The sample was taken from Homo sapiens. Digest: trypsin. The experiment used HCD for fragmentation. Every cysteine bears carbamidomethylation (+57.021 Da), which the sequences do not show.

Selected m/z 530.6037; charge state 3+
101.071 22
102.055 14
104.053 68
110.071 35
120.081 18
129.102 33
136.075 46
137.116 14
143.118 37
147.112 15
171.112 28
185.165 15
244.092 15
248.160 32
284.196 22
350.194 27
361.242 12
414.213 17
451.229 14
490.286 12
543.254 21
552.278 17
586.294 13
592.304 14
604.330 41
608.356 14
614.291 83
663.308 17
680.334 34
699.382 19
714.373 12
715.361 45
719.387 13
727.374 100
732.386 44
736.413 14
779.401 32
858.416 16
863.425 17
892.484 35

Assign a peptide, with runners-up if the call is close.
YLHEALMQNEITK
Match probability: 0.99
Also possible: none

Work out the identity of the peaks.
101.071  imm Q
102.055  imm E
104.053  imm M
110.071  imm H
129.102  y1-18
136.075  imm Y
147.112  y1
244.092  NE internal
248.160  y2
361.242  y3
414.213  b3
451.229  LHEA internal
490.286  y4
543.254  b4
586.294  a5
604.330  y5
614.291  b5
663.308  b11-17^2
699.382  a6
714.373  y6-18
715.361  y6-17
727.374  b6
732.386  y6
858.416  b7
863.425  y7

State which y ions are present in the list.
y1, y2, y3, y4, y5, y6 and y7.

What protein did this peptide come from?
Sacsin (SACS, Q9NZJ4), residues 2322 to 2334.

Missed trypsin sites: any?
No.

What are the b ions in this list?
b3, b4, b5, b6 and b7.